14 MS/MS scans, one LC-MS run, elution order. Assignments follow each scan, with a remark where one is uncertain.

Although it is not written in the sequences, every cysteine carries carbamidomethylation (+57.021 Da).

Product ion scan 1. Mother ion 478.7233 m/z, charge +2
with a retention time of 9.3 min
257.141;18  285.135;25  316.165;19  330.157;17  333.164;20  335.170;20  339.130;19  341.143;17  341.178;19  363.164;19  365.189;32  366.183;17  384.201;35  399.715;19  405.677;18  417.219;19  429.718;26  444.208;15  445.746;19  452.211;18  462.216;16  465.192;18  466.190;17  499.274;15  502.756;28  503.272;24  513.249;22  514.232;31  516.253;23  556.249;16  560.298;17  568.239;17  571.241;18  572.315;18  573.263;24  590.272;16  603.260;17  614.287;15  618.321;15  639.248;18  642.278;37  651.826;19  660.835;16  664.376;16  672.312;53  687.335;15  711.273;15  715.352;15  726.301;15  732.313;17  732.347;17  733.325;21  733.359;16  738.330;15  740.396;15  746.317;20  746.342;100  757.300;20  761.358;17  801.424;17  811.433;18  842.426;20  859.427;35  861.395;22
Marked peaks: 672.312 -> y6+ | 642.278 -> b5+ | 384.201 -> b3+ | 285.135 -> b2+ | 573.263 -> y5+ | 513.249 -> b4+ | 405.677 -> b7++ | 257.141 -> a2+ | 444.208 -> y4+
Call: FHVEEE[Dehydrated]GK
Confidence: very low, 35%
Alternative assignments: FHVEE[Dehydrated]EGK, very low, 25%; FHVE[Dehydrated]EEGK, very low, 15%
Observed mass: 955.432 Da

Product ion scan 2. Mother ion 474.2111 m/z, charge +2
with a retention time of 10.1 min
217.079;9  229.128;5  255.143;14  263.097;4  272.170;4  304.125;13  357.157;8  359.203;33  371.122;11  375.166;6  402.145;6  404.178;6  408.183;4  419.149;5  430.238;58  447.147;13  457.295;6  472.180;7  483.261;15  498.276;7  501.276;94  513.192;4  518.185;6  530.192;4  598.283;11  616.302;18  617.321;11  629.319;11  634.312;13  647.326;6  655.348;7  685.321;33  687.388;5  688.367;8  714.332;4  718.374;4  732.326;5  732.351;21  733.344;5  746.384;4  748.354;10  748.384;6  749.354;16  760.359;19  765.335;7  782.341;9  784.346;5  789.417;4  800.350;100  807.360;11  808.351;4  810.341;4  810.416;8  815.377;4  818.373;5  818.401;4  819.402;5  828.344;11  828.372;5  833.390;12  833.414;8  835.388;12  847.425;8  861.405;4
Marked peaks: 800.350 -> y8+ | 501.276 -> y5+ | 430.238 -> y4+ | 359.203 -> y3+ | 685.321 -> y7+ | 616.302 -> y6+ | 483.261 -> y5-H2O+ | 255.143 -> y2-NH3+ | 447.147 -> b4+ | 304.125 -> a3+ | 782.341 -> y8-H2O+ | 518.185 -> b5+ | 272.170 -> y2+ | 263.097 -> b2+
Call: FDS[Dehydrated]DAASPR
Confidence: moderate, 75%
Alternative assignments: FDSD[Dehydrated]AASPR, very low, 10%; FD[Dehydrated]SDAASPR, very low, 5%
Observed mass: 946.408 Da

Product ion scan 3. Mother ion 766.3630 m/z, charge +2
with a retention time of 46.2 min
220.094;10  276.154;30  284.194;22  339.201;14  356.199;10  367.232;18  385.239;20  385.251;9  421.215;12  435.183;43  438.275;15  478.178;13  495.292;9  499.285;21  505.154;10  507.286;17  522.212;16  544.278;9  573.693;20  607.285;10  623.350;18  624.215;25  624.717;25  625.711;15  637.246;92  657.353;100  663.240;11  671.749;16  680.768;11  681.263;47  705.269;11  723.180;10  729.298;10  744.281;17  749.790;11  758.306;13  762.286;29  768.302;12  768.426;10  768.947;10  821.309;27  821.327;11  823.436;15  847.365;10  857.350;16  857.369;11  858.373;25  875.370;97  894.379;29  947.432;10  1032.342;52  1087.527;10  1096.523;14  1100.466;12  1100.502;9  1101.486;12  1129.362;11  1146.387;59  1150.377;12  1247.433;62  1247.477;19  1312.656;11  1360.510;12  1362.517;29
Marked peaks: 657.353 -> y6+ | 875.370 -> b9+ | 762.286 -> b8+ | 744.281 -> b8-H2O+ | 339.201 -> internal IPQ | 1312.656 -> b13+ | 857.369 -> b9-H2O+ | 705.269 -> b7+ | 220.094 -> y2+ | 1100.502 -> b11+
Call: EGTDSSQGIPQLVSN
Confidence: moderate, 75%
Observed mass: 1530.711 Da

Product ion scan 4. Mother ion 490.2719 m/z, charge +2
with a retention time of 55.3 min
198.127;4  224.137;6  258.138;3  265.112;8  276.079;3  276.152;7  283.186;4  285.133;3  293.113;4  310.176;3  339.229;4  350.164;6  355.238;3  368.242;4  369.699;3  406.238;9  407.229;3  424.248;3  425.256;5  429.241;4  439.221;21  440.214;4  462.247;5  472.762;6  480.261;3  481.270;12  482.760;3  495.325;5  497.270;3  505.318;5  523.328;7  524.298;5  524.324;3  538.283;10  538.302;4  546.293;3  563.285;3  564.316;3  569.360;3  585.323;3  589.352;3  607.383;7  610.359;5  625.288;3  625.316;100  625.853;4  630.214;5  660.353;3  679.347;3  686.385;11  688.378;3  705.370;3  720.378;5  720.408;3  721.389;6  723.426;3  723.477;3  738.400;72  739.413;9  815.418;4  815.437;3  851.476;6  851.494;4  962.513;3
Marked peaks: 625.316 -> y5+ | 738.400 -> y6+ | 439.221 -> y3+ | 481.270 -> parent-H2O++ | 686.385 -> b6-H2O+ | 538.283 -> y4+ | 523.328 -> b5-H2O+ | 276.152 -> y2+ | 224.137 -> b2-H2O+ | 721.389 -> y6-NH3+ | 524.298 -> b5-NH3+ | 851.494 -> y7+ | 293.113 -> internal YE | 424.248 -> b4-H2O+ | 355.238 -> b3+ | 369.699 -> y6++ | 815.437 -> b7-H2O+
Call: QLISVYEK
Confidence: very high, 99%
Intensity explained: 59%
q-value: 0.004
Taxon: Homo sapiens
Observed mass: 978.529 Da

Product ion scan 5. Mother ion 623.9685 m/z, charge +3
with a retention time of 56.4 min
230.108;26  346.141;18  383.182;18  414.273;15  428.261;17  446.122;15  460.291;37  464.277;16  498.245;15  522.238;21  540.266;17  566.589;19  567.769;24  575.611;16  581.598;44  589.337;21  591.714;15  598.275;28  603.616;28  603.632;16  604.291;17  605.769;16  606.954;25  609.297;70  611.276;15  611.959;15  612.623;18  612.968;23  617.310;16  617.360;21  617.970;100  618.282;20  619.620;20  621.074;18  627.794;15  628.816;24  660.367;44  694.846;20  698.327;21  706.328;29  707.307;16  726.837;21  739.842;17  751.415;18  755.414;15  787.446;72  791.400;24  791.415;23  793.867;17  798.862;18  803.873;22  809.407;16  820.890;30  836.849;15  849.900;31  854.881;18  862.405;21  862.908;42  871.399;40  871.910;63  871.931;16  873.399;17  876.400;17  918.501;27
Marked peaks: nothing assigned
Call: unassigned
Observed mass: 1868.884 Da

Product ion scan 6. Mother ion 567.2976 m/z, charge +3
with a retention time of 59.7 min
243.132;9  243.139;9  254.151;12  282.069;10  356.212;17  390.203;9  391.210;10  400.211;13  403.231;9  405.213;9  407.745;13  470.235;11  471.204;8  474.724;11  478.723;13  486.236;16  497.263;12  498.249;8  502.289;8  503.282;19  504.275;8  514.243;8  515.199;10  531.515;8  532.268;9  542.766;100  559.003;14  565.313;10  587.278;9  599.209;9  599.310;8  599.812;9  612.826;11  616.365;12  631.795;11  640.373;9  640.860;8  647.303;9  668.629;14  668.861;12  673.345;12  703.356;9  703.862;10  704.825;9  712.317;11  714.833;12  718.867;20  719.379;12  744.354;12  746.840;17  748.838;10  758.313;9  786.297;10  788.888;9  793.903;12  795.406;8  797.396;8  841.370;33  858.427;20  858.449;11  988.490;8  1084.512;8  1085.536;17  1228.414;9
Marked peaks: nothing assigned
Call: unassigned
Observed mass: 1698.871 Da

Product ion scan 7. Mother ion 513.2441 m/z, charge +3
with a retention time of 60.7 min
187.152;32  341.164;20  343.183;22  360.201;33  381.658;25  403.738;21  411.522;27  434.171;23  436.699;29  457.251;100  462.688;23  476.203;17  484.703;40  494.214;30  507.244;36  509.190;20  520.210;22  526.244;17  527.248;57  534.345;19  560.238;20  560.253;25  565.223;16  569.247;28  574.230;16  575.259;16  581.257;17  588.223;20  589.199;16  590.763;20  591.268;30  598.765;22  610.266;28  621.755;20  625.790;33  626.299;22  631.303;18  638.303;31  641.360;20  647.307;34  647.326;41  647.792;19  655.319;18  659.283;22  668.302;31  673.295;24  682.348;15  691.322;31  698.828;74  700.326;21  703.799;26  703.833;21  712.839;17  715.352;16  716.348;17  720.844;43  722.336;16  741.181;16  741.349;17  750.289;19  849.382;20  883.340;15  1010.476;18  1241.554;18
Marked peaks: nothing assigned
Call: unknown
Observed mass: 1536.710 Da

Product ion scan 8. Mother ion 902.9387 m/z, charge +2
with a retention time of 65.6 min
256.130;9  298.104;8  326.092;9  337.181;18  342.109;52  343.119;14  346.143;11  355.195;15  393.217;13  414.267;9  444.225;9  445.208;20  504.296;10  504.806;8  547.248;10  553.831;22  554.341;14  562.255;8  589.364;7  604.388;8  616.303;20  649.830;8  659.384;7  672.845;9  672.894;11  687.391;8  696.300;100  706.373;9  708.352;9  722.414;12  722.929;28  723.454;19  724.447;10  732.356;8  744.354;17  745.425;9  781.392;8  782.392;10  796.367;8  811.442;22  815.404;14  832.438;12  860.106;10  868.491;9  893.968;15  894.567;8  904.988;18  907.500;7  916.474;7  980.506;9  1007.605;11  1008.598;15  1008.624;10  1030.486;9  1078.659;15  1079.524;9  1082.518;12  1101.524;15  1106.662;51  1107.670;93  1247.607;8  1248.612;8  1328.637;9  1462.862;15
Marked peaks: 445.208 -> b4+ | 616.303 -> y5+ | 744.354 -> y6+ | 815.404 -> y7+ | 1082.518 -> y10-H2O+ | 346.143 -> b3+ | 1247.607 -> y11+ | 1248.612 -> y11+ iso1
Call: MVDVIFADVAQPDQTR
Confidence: high, 85%
Intensity explained: 11%
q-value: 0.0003
Taxon: Homo sapiens
Observed mass: 1803.863 Da

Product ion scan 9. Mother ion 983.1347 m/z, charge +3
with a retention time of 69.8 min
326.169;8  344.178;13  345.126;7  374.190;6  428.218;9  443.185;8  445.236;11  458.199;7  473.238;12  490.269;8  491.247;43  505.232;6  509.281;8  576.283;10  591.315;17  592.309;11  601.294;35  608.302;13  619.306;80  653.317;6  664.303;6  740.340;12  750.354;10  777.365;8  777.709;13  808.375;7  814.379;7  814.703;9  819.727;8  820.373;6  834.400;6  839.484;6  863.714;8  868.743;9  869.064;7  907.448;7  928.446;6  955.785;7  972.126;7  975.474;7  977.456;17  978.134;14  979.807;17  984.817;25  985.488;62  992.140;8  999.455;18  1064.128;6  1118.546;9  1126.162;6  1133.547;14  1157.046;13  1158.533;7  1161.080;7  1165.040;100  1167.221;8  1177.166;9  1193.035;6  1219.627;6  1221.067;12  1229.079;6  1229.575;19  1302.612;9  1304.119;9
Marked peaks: 1165.040 -> y21++ | 619.306 -> b5+ | 491.247 -> b4+ | 601.294 -> b5-H2O+ | 999.455 -> y18++ | 591.315 -> a5+ | 977.456 -> parent-NH3+++ | 344.178 -> b3+ | 473.238 -> b4-H2O+ | 592.309 -> y5+ | 868.743 -> y23+++ | 1302.612 -> y23++ | 326.169 -> b3-H2O+ | 1229.079 -> y22++
Call: ETLFQPSFIGM[Oxidation]ESAGIHETTYNSIMK
Confidence: very low, 30%
Alternative assignments: ETLFQPSFIGMESAGIHETTYNSIM[Oxidation]K, very low, 25%
Observed mass: 2946.382 Da

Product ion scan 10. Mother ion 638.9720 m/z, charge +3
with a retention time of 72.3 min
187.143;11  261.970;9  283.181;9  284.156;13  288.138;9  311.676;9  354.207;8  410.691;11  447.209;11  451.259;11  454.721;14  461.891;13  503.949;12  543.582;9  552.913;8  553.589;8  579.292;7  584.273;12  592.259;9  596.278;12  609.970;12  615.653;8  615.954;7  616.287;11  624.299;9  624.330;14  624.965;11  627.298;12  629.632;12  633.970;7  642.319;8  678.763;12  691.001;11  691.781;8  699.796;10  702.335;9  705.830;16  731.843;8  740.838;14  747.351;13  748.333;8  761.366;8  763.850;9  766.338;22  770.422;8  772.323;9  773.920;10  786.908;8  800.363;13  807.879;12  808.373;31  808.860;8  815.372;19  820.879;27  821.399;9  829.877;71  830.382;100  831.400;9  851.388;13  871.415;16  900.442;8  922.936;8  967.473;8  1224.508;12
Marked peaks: nothing assigned
Call: no peptide assigned
Observed mass: 1913.894 Da

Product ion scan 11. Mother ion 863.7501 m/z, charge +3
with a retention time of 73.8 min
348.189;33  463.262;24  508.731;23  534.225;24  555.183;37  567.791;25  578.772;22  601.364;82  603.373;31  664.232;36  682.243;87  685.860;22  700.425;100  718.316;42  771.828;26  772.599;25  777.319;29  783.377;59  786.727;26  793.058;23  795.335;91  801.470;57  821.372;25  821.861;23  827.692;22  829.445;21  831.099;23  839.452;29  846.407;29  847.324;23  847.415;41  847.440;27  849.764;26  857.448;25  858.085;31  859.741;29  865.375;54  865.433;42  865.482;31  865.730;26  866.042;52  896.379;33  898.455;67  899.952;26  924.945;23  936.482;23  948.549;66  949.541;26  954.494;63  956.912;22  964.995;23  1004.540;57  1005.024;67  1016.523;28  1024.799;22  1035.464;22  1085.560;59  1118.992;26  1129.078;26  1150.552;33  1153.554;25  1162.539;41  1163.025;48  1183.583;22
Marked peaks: 700.425 -> y6+ | 795.335 -> b7+ | 682.243 -> b6+ | 601.364 -> y5+ | 948.549 -> y8+ | 954.494 -> y17++ | 783.377 -> y14++ | 1085.560 -> y19++ | 801.470 -> y7+ | 664.232 -> b6-H2O+ | 348.189 -> internal FTV | 896.379 -> b8+ | 858.085 -> parent-NH3+++ | 777.319 -> b7-H2O+ | 847.440 -> y15++ | 1129.078 -> y20++
Call: GDCSYVLTKPCDSSAFTVLAELR
Confidence: high, 90%
Intensity explained: 37%
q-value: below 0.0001
Taxon: Homo sapiens
Observed mass: 2588.228 Da

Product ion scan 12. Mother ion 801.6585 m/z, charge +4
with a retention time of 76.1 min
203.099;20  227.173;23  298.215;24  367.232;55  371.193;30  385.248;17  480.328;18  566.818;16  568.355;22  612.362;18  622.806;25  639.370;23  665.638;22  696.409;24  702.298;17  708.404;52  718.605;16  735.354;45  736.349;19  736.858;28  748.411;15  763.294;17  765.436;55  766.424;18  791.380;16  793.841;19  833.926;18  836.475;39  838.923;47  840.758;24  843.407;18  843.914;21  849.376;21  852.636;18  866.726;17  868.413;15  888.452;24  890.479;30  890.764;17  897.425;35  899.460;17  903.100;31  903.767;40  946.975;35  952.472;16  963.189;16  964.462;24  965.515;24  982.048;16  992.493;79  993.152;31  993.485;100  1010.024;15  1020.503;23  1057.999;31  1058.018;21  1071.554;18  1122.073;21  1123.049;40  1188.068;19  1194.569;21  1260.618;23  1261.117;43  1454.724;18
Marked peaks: 993.485 -> y26+++ iso1 | 992.493 -> y17++ | 765.436 -> y7+ | 367.232 -> b4-H2O+ | 708.404 -> y6+ | 735.354 -> y13++ | 836.475 -> y8+ | 993.152 -> y26+++ | 298.215 -> b3+ | 965.515 -> y9+ | 227.173 -> b2+ | 1058.018 -> y18++ | 385.248 -> b4+ | 899.460 -> y16++ | 748.411 -> y7-NH3+
Call: ILASLSTFQQMWISKPEYDEAGPSIVHR
Confidence: high, 90%
Intensity explained: 35%
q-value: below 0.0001
Taxon: Homo sapiens
Observed mass: 3202.605 Da

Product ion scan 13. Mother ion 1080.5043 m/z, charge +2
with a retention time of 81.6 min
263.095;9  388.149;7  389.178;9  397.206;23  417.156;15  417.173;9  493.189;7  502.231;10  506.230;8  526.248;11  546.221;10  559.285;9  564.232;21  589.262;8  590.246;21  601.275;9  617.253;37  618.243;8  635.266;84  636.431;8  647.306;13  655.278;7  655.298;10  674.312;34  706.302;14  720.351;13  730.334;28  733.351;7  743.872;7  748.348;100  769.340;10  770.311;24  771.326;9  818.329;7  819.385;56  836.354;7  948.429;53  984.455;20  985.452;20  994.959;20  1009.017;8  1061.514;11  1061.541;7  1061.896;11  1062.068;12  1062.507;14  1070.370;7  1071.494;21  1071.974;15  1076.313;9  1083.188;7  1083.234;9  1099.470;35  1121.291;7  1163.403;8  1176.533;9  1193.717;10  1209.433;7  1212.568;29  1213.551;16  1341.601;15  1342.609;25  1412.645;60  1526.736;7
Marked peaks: 748.348 -> b7+ | 635.266 -> b6+ | 1412.645 -> y12+ | 819.385 -> b8+ | 948.429 -> b9+ | 617.253 -> b6-H2O+ | 1099.470 -> y9+ | 1212.568 -> y10+ | 730.334 -> b7-H2O+ | 770.311 -> y6+ | 397.206 -> y3+ | 564.232 -> b5+ | 1071.494 -> parent-H2O++ | 985.452 -> y17-H2O++ | 984.455 -> y8+ | 1341.601 -> y11+ | 1071.974 -> parent-NH3++ | 720.351 -> a7+ | 1061.514 -> b10+ | 526.248 -> y4+ | 546.221 -> b5-H2O+ | 655.298 -> y5+ | 1176.533 -> b11+ | 417.173 -> b4-H2O+
Call: TAFDEAIAELDTLN[Deamidated]EESYK
Confidence: very high, 98%
Intensity explained: 63%
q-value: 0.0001
Taxon: Homo sapiens
Observed mass: 2158.994 Da

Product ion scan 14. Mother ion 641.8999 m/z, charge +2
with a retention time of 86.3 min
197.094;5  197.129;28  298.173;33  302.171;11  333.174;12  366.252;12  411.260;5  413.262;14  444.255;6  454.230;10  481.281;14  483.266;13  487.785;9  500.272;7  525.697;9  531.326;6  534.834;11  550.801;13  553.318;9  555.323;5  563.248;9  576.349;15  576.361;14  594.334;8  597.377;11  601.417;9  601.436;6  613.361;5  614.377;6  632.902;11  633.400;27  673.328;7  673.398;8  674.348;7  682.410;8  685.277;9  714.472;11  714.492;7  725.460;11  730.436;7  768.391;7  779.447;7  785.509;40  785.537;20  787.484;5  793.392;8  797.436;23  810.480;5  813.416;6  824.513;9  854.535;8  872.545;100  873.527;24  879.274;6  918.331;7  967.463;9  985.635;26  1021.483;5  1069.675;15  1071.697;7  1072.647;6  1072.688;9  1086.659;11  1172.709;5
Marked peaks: 872.545 -> y8+ | 785.509 -> y7+ | 298.173 -> b3+ | 197.129 -> b2+ | 633.400 -> parent-NH3++ | 985.635 -> y9+ | 797.436 -> b8+ | 534.834 -> y10-H2O++ | 302.171 -> internal TLS | 714.472 -> y6+ | 632.902 -> parent-H2O++ | 1086.659 -> y10+ | 682.410 -> b7+ | 854.535 -> y8-H2O+ | 411.260 -> b4+
Call: [Delta:H(2)C(2)]-LGTLSALDILIK
Confidence: high, 85%
Intensity explained: 44%
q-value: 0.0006
Taxon: Homo sapiens
Observed mass: 1281.785 Da

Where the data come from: Sampled organism(s): Homo sapiens. The proteins had been digested by trypsin. These spectra were measured on autoflex.